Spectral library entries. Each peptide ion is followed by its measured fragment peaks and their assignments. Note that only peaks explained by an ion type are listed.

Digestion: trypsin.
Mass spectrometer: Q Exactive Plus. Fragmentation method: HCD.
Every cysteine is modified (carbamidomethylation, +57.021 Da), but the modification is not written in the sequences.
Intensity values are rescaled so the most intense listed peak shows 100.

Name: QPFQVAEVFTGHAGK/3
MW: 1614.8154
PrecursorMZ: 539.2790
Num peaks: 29
101.07 13 a1
102.06 12 Imm-E
110.07 20 Imm-H
120.08 100 Imm-F
129.10 40 y1-H2O
130.09 13 y1-NH3
147.11 23 y1
204.13 5 y2
208.11 4 b2-H2O
209.09 10 b2-NH3
226.12 7 b2
266.12 3 int(GHA)
275.17 12 y3
296.14 4 int(TGH)
367.17 4 int(TGHA)
373.19 8 b3
412.23 5 y4
469.25 7 y5
483.24 7 b4-H2O
484.22 8 b4-NH3
570.30 18 y6
582.30 8 b5-H2O
583.29 7 b5-NH3
653.34 6 b6-H2O
654.32 3 b6-NH3
699.36 3 y7-H2O
717.37 18 y7
782.39 13 b7-H2O
881.44 4 b8-H2O
Reliability: almost certain, 99%